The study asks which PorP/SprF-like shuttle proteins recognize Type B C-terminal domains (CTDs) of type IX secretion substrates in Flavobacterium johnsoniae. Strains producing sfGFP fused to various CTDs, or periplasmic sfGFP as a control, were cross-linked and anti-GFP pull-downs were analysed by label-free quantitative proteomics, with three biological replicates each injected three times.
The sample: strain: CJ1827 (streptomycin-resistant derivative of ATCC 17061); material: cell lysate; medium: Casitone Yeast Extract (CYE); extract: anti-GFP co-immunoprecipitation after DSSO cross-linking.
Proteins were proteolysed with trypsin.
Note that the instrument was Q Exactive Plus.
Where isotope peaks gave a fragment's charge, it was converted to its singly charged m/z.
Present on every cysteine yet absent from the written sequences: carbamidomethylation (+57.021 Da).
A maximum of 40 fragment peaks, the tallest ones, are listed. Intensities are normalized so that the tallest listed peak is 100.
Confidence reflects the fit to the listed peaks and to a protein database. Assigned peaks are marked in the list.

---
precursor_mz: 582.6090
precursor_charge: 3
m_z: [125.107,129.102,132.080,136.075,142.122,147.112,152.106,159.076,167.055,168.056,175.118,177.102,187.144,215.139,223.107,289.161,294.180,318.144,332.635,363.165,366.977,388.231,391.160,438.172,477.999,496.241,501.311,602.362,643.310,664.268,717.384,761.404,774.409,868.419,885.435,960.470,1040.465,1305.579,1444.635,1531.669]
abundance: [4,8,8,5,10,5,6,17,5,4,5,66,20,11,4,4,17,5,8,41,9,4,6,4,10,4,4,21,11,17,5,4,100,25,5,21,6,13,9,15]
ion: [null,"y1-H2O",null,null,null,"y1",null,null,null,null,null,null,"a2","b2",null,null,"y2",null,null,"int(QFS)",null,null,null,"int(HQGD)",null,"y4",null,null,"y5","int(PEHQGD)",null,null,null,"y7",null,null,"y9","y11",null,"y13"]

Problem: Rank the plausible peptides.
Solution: LTPEHQGDPQFSDFK, probability 99%

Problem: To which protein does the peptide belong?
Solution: Type IX secretion system membrane protein PorP/SprF (Fjoh_3951, A5FCV6), residues 130 to 144.